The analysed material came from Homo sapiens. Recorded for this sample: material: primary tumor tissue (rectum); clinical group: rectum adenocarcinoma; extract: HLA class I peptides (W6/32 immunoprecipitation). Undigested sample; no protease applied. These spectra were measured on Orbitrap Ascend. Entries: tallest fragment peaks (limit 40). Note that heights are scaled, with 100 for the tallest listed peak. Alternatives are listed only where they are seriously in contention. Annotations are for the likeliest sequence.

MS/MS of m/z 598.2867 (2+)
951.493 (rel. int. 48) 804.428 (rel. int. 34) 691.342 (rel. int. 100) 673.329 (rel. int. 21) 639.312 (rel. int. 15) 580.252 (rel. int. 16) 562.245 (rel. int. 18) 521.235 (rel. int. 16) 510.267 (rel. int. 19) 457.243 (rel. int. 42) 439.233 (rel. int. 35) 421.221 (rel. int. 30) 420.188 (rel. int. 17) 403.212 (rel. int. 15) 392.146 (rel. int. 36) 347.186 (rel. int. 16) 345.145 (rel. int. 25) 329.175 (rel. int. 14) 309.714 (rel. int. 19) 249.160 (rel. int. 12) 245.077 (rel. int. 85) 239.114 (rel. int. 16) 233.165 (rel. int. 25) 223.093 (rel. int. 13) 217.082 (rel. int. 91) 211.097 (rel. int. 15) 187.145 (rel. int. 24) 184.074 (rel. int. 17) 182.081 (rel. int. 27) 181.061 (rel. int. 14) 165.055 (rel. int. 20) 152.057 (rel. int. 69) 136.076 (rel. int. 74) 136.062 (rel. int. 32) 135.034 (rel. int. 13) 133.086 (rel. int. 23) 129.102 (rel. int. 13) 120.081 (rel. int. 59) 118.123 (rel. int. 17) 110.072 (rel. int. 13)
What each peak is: 182.081 [y1 +Y], 420.188 [y3 +HT], 521.235 [y4 +T], 691.342 [y6 +GL], 804.428 [y7 +L], 951.493 [y8 +F], 245.077 [b2 +DE], 392.146 [b3 +F], 562.245 [b5 +LG], 673.329 [y6-18], 217.082 [a2], 239.114 [int(TH)], 110.072 [immonium H], 120.081 [immonium F], 136.076 [immonium Y]
Leading candidate: DEFLGLTHTY
Probability: 99%
Other contenders: none found
Explained intensity: 54%
Cleavages seen: 7 of 9
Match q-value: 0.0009
Protein's organism: Homo sapiens
Neutral mass: 1194.559 Da